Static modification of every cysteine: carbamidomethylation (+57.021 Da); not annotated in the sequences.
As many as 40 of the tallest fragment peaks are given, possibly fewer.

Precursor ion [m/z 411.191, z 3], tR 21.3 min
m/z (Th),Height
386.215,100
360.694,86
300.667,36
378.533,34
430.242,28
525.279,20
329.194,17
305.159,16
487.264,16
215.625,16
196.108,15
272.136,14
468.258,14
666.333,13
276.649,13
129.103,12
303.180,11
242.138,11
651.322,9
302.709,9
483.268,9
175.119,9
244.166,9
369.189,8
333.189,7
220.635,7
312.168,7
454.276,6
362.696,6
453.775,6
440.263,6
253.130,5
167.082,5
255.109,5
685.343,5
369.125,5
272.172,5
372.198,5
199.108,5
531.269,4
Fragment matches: 175.119 = y1 +R, 272.172 = y2 +P, 329.194 = y3 +G, 386.215 = y4 +G, 483.268 = y5 +P, 242.138 = y5(2+), 272.136 = b2 +DR, 369.189 = b3 +P, 468.258 = b4 +V, 525.279 = b5 +G, 312.168 = y3-17, 276.649 = y6-98(2+), 305.159 = y7-98(2+), 666.333 = y8-98, 255.109 = b2-17, 651.322 = b7-98, 440.263 = a4, 378.533 = prec-98(3+)
Peptide call: DRPVGGS[Phospho]PGGPR [99%]
PTMs: phosphorylation on S7 | Calculated mass: 1230.5506 Da | Intensity explained: 50% | Bond coverage: 9 of 11 | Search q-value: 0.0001 | Residues whose order the peaks leave open: D1-R2, G6-S7

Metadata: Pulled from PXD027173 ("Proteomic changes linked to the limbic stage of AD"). The sample material stems from Homo sapiens. Conditions of this sample: material: brain tissue, hippocampal formation; clinical group: Alzheimer's disease (Braak stage III-IV); extract: Fe(III)-IMAC phosphopeptide enrichment. Digestion was done with trypsin. The peptide ions were fragmented by HCD; the mass spectrometer was Q Exactive HF.